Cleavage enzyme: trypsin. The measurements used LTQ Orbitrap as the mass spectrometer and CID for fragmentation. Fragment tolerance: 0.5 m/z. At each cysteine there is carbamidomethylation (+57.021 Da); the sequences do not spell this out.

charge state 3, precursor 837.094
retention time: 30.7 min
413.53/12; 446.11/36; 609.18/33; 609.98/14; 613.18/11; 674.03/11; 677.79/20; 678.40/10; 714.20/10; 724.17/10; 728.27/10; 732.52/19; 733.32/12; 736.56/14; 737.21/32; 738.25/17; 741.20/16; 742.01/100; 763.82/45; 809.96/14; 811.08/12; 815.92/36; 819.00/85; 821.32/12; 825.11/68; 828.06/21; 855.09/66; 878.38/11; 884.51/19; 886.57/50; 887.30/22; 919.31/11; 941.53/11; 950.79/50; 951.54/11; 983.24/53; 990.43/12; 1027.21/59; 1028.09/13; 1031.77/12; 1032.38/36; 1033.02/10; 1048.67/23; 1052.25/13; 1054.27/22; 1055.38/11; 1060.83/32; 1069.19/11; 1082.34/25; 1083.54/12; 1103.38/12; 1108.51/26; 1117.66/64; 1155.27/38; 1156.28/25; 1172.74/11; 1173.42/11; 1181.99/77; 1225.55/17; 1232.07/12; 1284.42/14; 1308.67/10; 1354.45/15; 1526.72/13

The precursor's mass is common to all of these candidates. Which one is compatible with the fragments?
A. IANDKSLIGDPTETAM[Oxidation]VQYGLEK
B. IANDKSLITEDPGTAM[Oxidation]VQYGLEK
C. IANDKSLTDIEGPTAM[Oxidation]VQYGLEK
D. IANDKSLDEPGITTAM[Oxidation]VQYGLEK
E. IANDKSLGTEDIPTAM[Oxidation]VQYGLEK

Candidate A: IANDKSLIGDPTETAM[Oxidation]VQYGLEK. Per candidate, the matched b and y ions number 26 for A, 22 for B, 20 for C, 22 for D and 21 for E.

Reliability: very strong, 99%
Annotated peaks:
- y(4), 446.11
- y(5), 609.18
- b(12)^2, 613.18
- b(13)^2, 677.79
- a(7), 714.20
- b(7)-H2O, 724.17
- b(14)^2, 728.27
- y(6), 737.21
- y(6)+i, 738.25
- y(13)^2 or b(7), 742.01
- b(15)^2, 763.82
- y(15)^2 or b(16)-H2O^2, 828.06
- b(8), 855.09
- y(16)^2, 884.51
- b(17)^2, 886.57
- b(18)^2, 950.79
- y(8), 983.24
- b(10), 1027.21
- b(10)+i, 1028.09
- b(19)^2, 1032.38
- y(19)^2, 1048.67
- y(9), 1054.27
- y(9)+i, 1055.38
- b(20)^2, 1060.83
- b(21)-H2O^2, 1108.51
- b(21)^2, 1117.66
- y(10), 1155.27
- y(10)+i, 1156.28
- b(22)^2, 1181.99
- b(12), 1225.55
- y(11), 1284.42
- b(13), 1354.45
- b(15), 1526.72